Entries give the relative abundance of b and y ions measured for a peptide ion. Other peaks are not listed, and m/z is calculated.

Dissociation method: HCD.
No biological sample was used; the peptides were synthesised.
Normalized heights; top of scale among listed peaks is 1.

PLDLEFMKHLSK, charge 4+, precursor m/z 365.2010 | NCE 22
147.113 0.09 "y1"
174.118 0.06 "y3++"
211.144 0.09 "b2"
234.145 0.18 "y2"
297.502 0.45 "y7+++"
306.695 0.09 "y5++"
326.171 0.79 "b3"
347.229 0.12 "y3"
371.192 0.09 "b9+++"
372.215 0.42 "y6++"
378.211 0.06 "y9+++"
416.553 0.15 "y10+++"
439.255 0.58 "b4"
445.749 1.00 "y7++"
454.248 0.18 "y11+++"
484.288 0.21 "y4"
510.271 0.18 "y8++"
566.813 0.15 "y9++"
568.298 0.21 "b5"
612.383 0.21 "y5"
624.326 0.30 "y10++"
743.423 0.06 "y6"

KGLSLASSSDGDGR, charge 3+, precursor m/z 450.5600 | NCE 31
175.119 0.08 "y1"
232.140 0.82 "y2"
260.112 0.03 "y5++"
285.684 0.06 "b6++"
299.208 0.06 "b3"
303.628 0.05 "y6++"
329.200 0.04 "b7++"
347.167 0.11 "y3"
386.240 0.17 "b4"
404.189 1.00 "y4"
499.324 0.73 "b5"
519.216 0.85 "y5"
570.361 0.54 "b6"
606.248 0.66 "y6"
657.393 0.18 "b7"
693.280 0.28 "y7"
744.425 0.09 "b8"
780.312 0.19 "y8"
831.457 0.02 "b9"
851.349 0.01 "y9"

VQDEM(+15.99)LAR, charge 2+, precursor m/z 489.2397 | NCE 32
175.119 0.14 "y1"
228.134 0.29 "b2"
246.156 0.22 "y2"
359.240 0.17 "y3"
506.276 0.13 "y4"
635.318 0.18 "y5"
750.345 1.00 "y6"
878.404 0.29 "y7"

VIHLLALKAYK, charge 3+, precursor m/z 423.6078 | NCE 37
147.113 1.00 "y1"
213.160 0.13 "b2"
310.176 0.70 "y2"
311.700 0.04 "y5++"
347.218 0.13 "y6++"
350.219 0.72 "b3"
381.213 0.73 "y3"
463.303 0.35 "b4"
509.308 0.44 "y4"
528.832 0.14 "y9++"
576.387 0.14 "b5"
622.392 0.22 "y5"
647.424 0.05 "b6"
693.429 0.34 "y6"
806.513 0.39 "y7"
919.598 0.16 "y8"